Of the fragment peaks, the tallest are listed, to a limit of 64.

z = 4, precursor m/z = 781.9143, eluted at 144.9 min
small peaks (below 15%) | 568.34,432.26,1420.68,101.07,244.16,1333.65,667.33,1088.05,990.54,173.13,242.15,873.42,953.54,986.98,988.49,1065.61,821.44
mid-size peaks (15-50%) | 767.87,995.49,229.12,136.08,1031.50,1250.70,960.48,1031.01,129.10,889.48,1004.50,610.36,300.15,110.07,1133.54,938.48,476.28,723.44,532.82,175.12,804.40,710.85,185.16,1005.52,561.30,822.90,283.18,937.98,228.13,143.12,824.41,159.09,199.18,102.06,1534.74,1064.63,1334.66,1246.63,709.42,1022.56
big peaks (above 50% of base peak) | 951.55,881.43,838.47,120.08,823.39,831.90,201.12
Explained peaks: 101.07 imm(Q), 102.06 imm(E), 175.12 y1, 201.12 a2, 228.13 internal-VQ, 229.12 b2, 242.15 internal-QI, 283.18 internal-PK(+57.02), 300.15 internal-LAD, 432.26 y3, 476.28 b8++, 532.82 b9++, 561.30 y4, 568.34 b10++, 610.36 b5, 667.33 y11++, 709.42 b6, 710.85 y12++, 723.44 internal-PK(+57.02)VVEL, 767.87 y13++, 821.44 b7-NH3, 822.90 y14-H2O++, 823.39 y14-NH3++, 831.90 y14++, 838.47 b7, 881.43 y15++, 889.48 y7, 937.98 y16++, 938.48 y16++ M+1, 951.55 b8, 986.98 y17-NH3++, 995.49 y17++, 1004.50 y8, 1031.01 y18++, 1064.63 b9, 1133.54 y9, 1246.63 y10, 1250.70 b11, 1333.65 y11, 1334.66 y11 M+1, 1420.68 y12, 1534.74 y13
ID: DLPK(+57.02)VVELLADIVQNSSLEDSQIEKER
Probability: 70%
Measured neutral mass: 3123.628 Da

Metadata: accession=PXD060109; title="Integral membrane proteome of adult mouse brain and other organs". The sample material stems from Mus musculus. Conditions of this sample: genotype: wild type; material: heart; extract: integral membrane fraction (carbonate-extracted); time: adult. The digest was prepared with trypsin.